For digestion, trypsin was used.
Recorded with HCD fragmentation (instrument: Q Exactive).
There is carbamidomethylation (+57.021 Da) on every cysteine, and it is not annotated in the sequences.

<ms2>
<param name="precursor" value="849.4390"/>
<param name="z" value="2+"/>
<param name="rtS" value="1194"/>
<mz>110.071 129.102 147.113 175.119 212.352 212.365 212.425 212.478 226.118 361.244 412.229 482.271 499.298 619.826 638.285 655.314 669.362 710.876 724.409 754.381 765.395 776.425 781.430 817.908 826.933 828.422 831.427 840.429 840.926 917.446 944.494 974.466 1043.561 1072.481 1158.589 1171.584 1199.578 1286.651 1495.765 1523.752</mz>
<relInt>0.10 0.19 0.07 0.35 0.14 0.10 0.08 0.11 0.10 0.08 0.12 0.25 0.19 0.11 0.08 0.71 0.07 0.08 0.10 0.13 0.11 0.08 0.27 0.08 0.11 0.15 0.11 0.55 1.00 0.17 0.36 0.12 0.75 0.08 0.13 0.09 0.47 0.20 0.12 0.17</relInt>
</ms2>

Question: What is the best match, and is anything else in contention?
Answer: APSRQDVYGPQPQVR
Confidence: 99%

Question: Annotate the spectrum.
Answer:
* 175.119 = y1
* 226.118 = int(PQ)
* 412.229 = b4
* 482.271 = y4-NH3
* 499.298 = y4
* 638.285 = b6-NH3
* 655.314 = b6
* 724.409 = y6
* 754.381 = b7
* 765.395 = y13²⁺
* 781.430 = y7
* 840.429 = parent-H2O²⁺
* 840.926 = parent-NH3²⁺
* 917.446 = b8
* 944.494 = y8
* 974.466 = b9
* 1043.561 = y9
* 1158.589 = y10
* 1171.584 = a11
* 1199.578 = b11
* 1286.651 = y11
* 1495.765 = a14
* 1523.752 = b14

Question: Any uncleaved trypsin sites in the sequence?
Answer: Uncut after R4; total 1.